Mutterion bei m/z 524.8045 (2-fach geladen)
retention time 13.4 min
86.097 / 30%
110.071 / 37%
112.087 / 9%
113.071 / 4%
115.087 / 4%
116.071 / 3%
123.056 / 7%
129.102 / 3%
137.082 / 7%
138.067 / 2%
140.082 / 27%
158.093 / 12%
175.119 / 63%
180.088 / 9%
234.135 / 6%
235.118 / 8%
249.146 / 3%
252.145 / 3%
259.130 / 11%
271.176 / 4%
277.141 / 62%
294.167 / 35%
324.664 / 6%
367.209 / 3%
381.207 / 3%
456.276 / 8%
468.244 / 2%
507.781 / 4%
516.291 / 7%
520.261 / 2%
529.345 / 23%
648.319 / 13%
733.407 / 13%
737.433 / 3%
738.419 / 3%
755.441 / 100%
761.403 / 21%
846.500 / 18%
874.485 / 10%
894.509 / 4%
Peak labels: 175.119: y1 +R | 529.345: y5 | 755.441: y7 +PE | 456.276: y8++ +R | 294.167: b2 +HR | 520.261: b4 +PE | 648.319: b6 +AG | 324.664: b6++ | 761.403: b7 +L | 381.207: b7++ | 874.485: b8 +L | 158.093: y1-NH3 | 271.176: y2-NH3 | 737.433: y7-H2O | 738.419: y7-NH3 | 894.509: y8-NH3 | 277.141: b2-NH3 | 733.407: a7 | 516.291: precursor-NH3++ | 468.244: internal PEAGL | 86.097: imm. L/I | 110.071: imm. H | 112.087: imm. R-NH3
Peptide matches:
1. HRPEAGLLR	firm
Error: +0.7 ppm; Cleavages seen: 6 of 8

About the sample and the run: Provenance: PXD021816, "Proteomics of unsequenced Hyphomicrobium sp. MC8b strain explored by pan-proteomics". Sample origin: Hyphomicrobium sp. MC8b. Conditions of this sample: strain: MC8b; material: cells; medium: mineral minimal medium; time: exponential phase; genome: PRJEB40967. Proteolysis was carried out with trypsin. Measurements were performed with Q Exactive HF as the instrument.